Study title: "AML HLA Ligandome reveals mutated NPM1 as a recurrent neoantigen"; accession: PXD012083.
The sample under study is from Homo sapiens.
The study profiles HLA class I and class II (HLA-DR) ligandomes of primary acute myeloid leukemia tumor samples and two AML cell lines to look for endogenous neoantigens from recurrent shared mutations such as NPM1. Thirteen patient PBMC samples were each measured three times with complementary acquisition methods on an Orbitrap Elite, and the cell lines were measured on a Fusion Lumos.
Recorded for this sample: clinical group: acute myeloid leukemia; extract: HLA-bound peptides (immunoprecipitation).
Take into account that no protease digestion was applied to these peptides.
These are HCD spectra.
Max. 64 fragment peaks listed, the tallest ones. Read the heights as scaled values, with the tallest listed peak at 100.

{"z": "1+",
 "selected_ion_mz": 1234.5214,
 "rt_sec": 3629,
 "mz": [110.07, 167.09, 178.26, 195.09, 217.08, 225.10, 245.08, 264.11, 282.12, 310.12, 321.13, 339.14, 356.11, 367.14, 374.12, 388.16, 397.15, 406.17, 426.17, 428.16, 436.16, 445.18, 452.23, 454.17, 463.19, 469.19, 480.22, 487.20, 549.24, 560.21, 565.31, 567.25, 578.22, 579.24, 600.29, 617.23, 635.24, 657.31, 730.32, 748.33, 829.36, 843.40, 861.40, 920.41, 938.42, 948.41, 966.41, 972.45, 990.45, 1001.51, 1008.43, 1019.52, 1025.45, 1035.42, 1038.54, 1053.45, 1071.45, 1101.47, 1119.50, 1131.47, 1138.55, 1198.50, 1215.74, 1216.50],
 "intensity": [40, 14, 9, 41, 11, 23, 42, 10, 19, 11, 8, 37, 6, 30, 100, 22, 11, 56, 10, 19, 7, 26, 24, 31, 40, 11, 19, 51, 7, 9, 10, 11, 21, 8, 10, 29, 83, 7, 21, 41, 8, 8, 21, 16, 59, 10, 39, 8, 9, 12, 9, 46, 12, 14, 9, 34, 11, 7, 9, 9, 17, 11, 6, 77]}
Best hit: DEELLGDGHSY
How sure: very high
Molecular formula: C52H75N13O22
Theoretical neutral mass: 1233.5150 Da
Error: -0.7 ppm
Matched intensity: 74%
Bonds covered: 10 of 10
Neutral mass: 1233.514 Da
Residues whose order the peaks leave open: none
Assigned peaks:
374.12  b3
635.24  y6
1216.50  precursor-18
938.42  a9
406.17  y3
487.20  b4
245.08  b2
748.33  y7
195.09  int(GH)
110.07  Imm-H
463.19  y4
966.41  b9
1053.45  b10
367.14  int(GDGH)
617.23  y6-18
445.18  y4-18
225.10  int(HS)
388.16  y3-18
861.40  y8
578.22  y5
730.32  y7-18
282.12  int(GHS)
167.09  int(GH-28)
1025.45  a10
310.12  int(DGH)
217.08  a2
397.15  int(DGHS)
264.11  int(GHS-18)
600.29  b5
948.41  b9-18
560.21  y5-18
1119.50  y10
990.45  y9
843.40  y8-18
972.45  y9-18
829.36  b8
657.31  b6
1101.47  y10-18